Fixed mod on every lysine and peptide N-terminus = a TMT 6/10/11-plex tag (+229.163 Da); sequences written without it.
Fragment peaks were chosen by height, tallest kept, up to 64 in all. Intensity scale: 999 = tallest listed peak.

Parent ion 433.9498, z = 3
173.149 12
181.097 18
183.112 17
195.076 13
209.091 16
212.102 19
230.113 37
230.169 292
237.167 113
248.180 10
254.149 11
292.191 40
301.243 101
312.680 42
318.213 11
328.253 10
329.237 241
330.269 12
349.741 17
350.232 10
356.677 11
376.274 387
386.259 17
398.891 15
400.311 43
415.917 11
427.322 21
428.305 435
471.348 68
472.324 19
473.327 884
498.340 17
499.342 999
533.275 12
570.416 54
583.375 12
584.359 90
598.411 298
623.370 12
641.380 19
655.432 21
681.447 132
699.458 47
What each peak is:
* 499.342 = b3
* 473.327 = y2
* 428.305 = b2
* 376.274 = y1
* 598.411 = b4
* 230.169 = whole tag
* 329.237 = b1
* 681.447 = b5-H2O
* 237.167 = y2^2
* 301.243 = a1
* 584.359 = y3-NH3
* 471.348 = a3
* 570.416 = a4
* 699.458 = b5
* 400.311 = a2
* 230.113 = internal TQ
* 212.102 = internal TQ-H2O
* 583.375 = y3-H2O
Match: VVAVTQPK (prob. 0.99)
Modified residues: only the fixed ones
Calculated mass: 1298.8328 Da
Mass error: -4.0 ppm
Protein match: Large ribosomal subunit protein uL10m (mRpL10, Q9VPL3)
Taxon: Drosophila melanogaster
Precursor neutral mass: 1298.828 Da

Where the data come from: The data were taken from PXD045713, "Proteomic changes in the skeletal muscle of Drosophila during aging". The biological source of the sample is Drosophila melanogaster. Experimental condition: run type: fraction series; strain: w1118; material: thorax (skeletal muscle), male; mixed conditions: age 1 week and 8 weeks; fraction: 4. Proteins were proteolysed with trypsin. These are HCD spectra acquired on Orbitrap Fusion.